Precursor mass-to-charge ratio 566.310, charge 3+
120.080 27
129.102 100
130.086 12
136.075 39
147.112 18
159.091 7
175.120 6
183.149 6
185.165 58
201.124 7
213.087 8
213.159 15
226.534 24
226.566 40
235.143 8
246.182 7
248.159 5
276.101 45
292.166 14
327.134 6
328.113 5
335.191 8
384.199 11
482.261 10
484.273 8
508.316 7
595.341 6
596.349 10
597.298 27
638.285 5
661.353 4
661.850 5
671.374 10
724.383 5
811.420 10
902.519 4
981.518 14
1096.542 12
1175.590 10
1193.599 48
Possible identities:
1. IVYKPDGLSELFSTK [secure, 99%]
Formula: C79H125N17O24; Monoisotopic mass: 1695.9083 Da; Intensity explained: 70%; Cleavages seen: 12 of 14; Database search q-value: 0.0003; Source protein: histidine kinase (CBS1_05110, A0ABX5QST4); Protein positions: 235-249; Organism: Fervidobacterium changbaicum
Labelled peaks: immonium F (120.080), y1-H2O+ (129.102), y1-NH3+ (130.086), immonium Y (136.075), y1+ (147.112), y3-H2O++ (159.091), a2+ (185.165), int LS (201.124), int PD (213.087), b2+ (213.159), y2+ (248.159), int YK (292.166), y3+ (335.191), y4+ (482.261), y5+ (595.341), y11++ (597.298), y12++ (661.353), y12++ isotope (661.850), y6+ (724.383), y7+ (811.420), y9+ (981.518), y10+ (1096.542), y11-H2O+ (1175.590), y11+ (1193.599)

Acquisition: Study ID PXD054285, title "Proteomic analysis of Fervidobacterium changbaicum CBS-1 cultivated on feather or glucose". The sample under study is from Fervidobacterium changbaicum. Bead-beating protein extraction, short SDS-PAGE migration, single band excision, cysteine alkylation, trypsin digestion; Exploris 480 data-dependent acquisition, label-free spectral counting. Experimental condition: strain: CBS-1; genome: CP026721. The protease here was trypsin. Mass spectrometer: Orbitrap Exploris 480.